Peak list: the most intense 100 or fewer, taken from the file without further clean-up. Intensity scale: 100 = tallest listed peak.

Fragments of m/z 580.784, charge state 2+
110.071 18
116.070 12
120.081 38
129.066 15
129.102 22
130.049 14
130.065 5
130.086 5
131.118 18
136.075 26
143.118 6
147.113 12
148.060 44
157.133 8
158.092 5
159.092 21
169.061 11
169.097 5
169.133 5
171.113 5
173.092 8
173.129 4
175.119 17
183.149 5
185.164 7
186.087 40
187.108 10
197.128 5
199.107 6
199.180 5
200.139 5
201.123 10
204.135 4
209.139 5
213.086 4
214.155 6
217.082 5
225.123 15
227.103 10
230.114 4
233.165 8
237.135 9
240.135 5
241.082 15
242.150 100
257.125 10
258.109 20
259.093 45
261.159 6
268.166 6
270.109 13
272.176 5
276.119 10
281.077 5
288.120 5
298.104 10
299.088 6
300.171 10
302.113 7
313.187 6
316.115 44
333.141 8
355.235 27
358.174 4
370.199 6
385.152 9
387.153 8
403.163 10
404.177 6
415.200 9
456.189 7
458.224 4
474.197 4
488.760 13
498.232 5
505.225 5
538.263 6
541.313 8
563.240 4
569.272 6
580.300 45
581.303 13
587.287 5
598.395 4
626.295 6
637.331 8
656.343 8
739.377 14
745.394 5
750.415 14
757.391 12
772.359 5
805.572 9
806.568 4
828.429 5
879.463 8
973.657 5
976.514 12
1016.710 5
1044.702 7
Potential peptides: {"LQIWDTAGQE": "50%", "LQLWDTAGQE": "50%"}
Neutral mass: 1159.553 Da
Peak annotations (best match): 148.060: y1, 276.119: y2, 333.141: y3, 404.177: y4, 505.225: y5, 242.150: b2, 355.235: b3, 541.313: b4, 656.343: b5, 757.391: b6, 828.429: b7, 130.049: y1-H2O, 258.109: y2-H2O, 259.093: y2-NH3, 316.115: y3-NH3, 387.153: y4-NH3, 225.123: b2-NH3, 739.377: b6-H2O, 214.155: a2, 230.114: internal TAG, 257.125: internal AGQ, 270.109: internal DTA-H2O, 288.120: internal DTA, 358.174: internal TAGQ, 385.152: internal WDT-H2O, 403.163: internal WDT, 415.200: internal IWD, 474.197: internal WDTA, 159.092: Imm-W

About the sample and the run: Coral skeleton with tissue was lysed in 5% SDS by brushing and tip sonication, then reduced (DTT), alkylated (CAA) and trypsin-digested on micro S-traps; label-free bottom-up LC-MS/MS on an Orbitrap Fusion Lumos. Digestion was done with trypsin. Which instrument? Orbitrap Fusion Lumos.